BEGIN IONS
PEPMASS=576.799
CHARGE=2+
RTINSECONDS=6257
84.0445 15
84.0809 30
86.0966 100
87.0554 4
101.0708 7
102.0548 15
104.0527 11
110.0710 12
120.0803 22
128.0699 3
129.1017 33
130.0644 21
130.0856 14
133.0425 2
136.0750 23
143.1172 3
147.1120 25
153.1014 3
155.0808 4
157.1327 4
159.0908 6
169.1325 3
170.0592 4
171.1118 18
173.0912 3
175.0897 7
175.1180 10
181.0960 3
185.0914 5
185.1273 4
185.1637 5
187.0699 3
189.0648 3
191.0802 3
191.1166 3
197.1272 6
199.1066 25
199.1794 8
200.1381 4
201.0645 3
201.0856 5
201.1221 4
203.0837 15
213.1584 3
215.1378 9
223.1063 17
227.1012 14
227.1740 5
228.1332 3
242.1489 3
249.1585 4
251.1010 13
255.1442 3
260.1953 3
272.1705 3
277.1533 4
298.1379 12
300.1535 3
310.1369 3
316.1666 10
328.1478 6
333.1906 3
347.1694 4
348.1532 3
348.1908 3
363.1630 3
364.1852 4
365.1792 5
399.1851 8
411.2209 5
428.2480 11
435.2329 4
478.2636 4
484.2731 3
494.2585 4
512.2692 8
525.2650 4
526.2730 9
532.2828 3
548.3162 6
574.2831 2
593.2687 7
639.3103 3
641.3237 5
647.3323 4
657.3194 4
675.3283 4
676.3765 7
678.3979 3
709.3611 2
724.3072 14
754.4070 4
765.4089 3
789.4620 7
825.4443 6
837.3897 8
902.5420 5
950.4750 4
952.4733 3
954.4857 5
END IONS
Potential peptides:
  TPEALYLW(diox)K, 0.90
Modifications: dioxidation on W8; Share of listed intensity explained: 52%; Bond coverage: 8 of 8; Protein match: Scinderin like a (scinla, A0A671V506); Precursor neutral mass: 1151.583 Da
Fragment ions: Imm-L/I = 86.0966, y1-H2O = 129.1017, Imm-K-NH3 = 84.0809, b2 = 199.1066, y1 = 147.1120, Imm-Y = 136.0750, a2 = 171.1118, Imm-E = 102.0548, Imm-E-H2O = 84.0445, y1-NH3 = 130.0856, int(PEA) = 298.1379, y8²⁺ = 526.2730, b4 = 399.1851, b5 = 512.2692, y6 = 825.4443, b3 = 328.1478, Imm-W = 159.0908, y2 = 365.1792, y4 = 641.3237, y7 = 954.4857, int(PEAL) = 411.2209, y5 = 754.4070, b6 = 675.3283, y3 = 478.2636, y2-H2O = 347.1694, b5-H2O = 494.2585, a6 = 647.3323, b6-H2O = 657.3194, y2-NH3 = 348.1532, b2-H2O = 181.0960, a3 = 300.1535, b3-H2O = 310.1369, int(ALY) = 348.1908, a5 = 484.2731, int(PEALY) = 574.2831

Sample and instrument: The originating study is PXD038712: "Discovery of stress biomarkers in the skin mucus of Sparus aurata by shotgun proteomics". The origin of the sample is Sparus aurata. Sample conditions: material: skin mucus; treatment: repeated net-handling. The peptides come from proteins digested with trypsin. Instrument of acquisition: Q Exactive.